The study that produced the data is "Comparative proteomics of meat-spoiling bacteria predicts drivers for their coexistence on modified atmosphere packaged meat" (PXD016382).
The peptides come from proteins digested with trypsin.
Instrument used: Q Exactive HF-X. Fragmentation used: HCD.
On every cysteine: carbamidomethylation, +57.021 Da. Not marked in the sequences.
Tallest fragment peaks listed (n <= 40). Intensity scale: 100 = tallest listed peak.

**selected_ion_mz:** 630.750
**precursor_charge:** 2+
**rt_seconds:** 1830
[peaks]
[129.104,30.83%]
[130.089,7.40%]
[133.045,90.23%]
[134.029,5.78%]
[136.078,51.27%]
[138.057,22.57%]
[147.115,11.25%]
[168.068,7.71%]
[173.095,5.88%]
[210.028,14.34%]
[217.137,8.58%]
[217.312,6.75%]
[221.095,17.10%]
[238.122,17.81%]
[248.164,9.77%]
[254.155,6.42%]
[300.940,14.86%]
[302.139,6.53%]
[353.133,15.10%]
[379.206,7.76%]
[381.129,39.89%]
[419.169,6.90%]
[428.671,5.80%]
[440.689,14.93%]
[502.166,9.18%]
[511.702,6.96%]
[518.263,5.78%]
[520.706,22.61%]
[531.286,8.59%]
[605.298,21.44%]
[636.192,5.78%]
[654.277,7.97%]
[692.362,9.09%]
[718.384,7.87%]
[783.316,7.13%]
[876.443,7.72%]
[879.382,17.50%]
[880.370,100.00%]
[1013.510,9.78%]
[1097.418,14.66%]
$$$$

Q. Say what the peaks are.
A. y1 (147.115); y2 (248.164); y3 (379.206); y5 (654.277); y6 (783.316); y7 (880.370); y7++ (440.689); y8++ (520.706); y9 (1097.418); b2 (221.095); b3 (381.129); y1-H2O (129.104); y1-NH3 (130.089); y8-H2O++ (511.702); a3 (353.133); int PQ[Deamidated]CD (502.166); immonium C(cam) (133.045); immonium Y (136.078)

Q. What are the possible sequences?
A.
1. YGCPQ[Deamidated]CDMTK	near certain

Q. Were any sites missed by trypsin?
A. There are none.

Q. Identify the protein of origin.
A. NrdH-redoxin (BTBSAS_210026, A0A1D2L9A2, Brochothrix thermosphacta), residues 10 to 19.